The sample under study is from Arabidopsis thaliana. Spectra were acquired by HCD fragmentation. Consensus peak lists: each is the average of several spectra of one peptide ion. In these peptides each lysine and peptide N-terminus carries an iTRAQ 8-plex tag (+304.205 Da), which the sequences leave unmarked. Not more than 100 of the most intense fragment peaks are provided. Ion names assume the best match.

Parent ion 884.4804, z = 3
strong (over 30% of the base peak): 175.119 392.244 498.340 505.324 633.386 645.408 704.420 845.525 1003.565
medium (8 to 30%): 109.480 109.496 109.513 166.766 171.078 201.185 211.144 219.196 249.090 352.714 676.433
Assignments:
175.119	y1
211.144	PL internal
392.244	b1
498.340	y4
505.324	b2
633.386	b3
645.408	y5
676.433	a4
704.420	b4
845.525	y7
1003.565	b7
Potential peptides:
  SIQALEGVAM(ox)ELEDSLFPLLR (90%)
Modified residues: oxidation on M10
Calculated mass: 2650.4195 Da
Order not shown by the fragments: L5-G7, V8-D14, S15-L16, P18-L20